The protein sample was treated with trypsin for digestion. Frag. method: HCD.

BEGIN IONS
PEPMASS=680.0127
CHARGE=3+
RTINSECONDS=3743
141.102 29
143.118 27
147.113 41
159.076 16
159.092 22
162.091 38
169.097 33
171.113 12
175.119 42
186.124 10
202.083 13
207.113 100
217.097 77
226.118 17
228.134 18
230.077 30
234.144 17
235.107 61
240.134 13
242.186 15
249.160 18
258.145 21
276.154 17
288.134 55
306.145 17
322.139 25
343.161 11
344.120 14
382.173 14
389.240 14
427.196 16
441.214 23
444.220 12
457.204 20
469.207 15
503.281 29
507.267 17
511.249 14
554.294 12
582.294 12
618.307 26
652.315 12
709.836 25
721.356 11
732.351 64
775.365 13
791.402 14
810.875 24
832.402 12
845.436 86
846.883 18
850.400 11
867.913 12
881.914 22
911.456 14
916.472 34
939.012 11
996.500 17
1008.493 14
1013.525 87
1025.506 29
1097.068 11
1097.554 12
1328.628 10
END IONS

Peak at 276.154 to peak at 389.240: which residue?
They sit 113.086 apart, and that matches leucine or isoleucine (L/I) (residue mass 113.084).

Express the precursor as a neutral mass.
Subtract 1.00728 from the m/z and multiply the result by 3: 2037.016 Da.

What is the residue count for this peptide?
18 residues.

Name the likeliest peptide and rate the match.
FSAYIKNSNPALNDNLEK
Est. probability: 99%

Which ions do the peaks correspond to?
* 141.102 = int. PA-CO
* 147.113 = y1
* 159.076 = int. SA
* 169.097 = int. PA
* 202.083 = int. NS
* 207.113 = a2
* 217.097 = b2-H2O
* 228.134 = int. LN
* 230.077 = int. ND
* 235.107 = b2
* 242.186 = int. IK
* 258.145 = y2-H2O
* 276.154 = y2
* 288.134 = b3-H2O
* 306.145 = b3
* 322.139 = int. SAY
* 343.161 = int. LND
* 344.120 = int. NDN
* 389.240 = y3
* 441.214 = a4
* 444.220 = int. KNSN
* 457.204 = int. LNDN
* 469.207 = b4
* 503.281 = y4
* 507.267 = y9++
* 511.249 = int. PALND
* 554.294 = a5
* 582.294 = b5
* 618.307 = y5
* 732.351 = y6
* 845.436 = y7
* 911.456 = b8
* 916.472 = y8
* 996.500 = y9-NH3
* 1013.525 = y9
* 1025.506 = b9